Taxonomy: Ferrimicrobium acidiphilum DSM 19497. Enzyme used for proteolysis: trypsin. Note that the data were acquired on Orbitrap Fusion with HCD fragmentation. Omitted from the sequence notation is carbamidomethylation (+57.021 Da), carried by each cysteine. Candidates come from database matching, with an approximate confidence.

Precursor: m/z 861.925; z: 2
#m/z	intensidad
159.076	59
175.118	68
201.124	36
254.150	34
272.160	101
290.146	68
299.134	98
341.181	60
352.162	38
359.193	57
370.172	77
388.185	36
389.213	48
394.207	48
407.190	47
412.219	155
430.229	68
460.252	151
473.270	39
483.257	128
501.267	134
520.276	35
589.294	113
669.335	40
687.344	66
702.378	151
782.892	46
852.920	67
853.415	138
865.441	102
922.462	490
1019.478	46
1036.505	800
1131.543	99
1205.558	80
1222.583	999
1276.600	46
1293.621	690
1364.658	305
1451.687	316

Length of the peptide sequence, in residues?
Its length is 16 residues.

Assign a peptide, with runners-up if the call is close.
SALSAAWNGYLEAVDR (99%)

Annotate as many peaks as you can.
y1 175.118
y2 290.146
y3 389.213
y4 460.252
y5 589.294
y6 702.378
y7 865.441
y8 922.462
y9 1036.505
y10 1222.583
y11 1293.621
y12 1364.658
y13 1451.687
y14++ 782.892
b2 159.076
b3 272.160
b4 359.193
b5 430.229
b6 501.267
b7 687.344
y9-NH3 1019.478
y10-NH3 1205.558
y11-NH3 1276.600
b3-H2O 254.150
b4-H2O 341.181
b5-H2O 412.219
b6-H2O 483.257
b7-H2O 669.335
a6 473.270
prec-H2O++ 852.920
prec-NH3++ 853.415
internal LS 201.124

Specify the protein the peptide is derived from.
Leucine-binding protein domain-containing protein (FEAC_01550, A0A0D8FY18), residues 282 to 297.

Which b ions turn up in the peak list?
b2, b3, b4, b5, b6 and b7.

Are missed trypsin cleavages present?
None were missed.